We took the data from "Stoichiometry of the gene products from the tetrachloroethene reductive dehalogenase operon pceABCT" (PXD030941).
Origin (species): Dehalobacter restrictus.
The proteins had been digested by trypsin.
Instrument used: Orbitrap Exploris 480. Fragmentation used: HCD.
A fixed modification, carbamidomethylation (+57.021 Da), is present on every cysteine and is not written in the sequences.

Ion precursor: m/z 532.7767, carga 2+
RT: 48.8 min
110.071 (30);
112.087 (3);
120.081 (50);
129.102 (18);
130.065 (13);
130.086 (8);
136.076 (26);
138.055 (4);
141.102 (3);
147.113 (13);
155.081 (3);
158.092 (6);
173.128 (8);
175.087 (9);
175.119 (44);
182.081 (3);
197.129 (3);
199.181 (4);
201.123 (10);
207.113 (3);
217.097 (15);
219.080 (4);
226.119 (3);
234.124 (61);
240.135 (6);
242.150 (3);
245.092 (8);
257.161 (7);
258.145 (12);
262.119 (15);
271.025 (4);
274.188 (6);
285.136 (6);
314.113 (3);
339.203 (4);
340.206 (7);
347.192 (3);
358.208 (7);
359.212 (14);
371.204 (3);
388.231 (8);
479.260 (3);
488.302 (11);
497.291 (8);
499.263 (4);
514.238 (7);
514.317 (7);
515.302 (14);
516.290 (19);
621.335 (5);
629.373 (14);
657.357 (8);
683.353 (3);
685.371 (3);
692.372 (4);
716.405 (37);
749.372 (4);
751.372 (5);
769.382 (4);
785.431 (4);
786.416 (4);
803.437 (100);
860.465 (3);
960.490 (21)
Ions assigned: R-NH3 immonium at 112.087, F immonium at 120.081, y1-NH3 at 158.092, internal SL-CO at 173.128, y1 at 175.119, internal SL at 201.123, a2 at 234.124, internal LQ at 242.150, b2-NH3 at 245.092, y2-NH3 at 257.161, b2 at 262.119, y2 at 274.188, y3-NH3 at 371.204, y3 at 388.231, y4-NH3 at 499.263, y4 at 516.290, y5 at 629.373, y6 at 716.405, y7-H2O at 785.431, y7-NH3 at 786.416, y7 at 803.437
Call: NFSSLQNVR
Reliability: almost certain
Alternatives: none
Formula: C45H73N15O15 | Theoretical neutral mass: 1063.5411 Da | Mass error: -2.1 ppm | Explained intensity: 55% | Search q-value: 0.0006 | Protein: Transcription termination/antitermination protein NusA (nusA, A0A857DFZ6)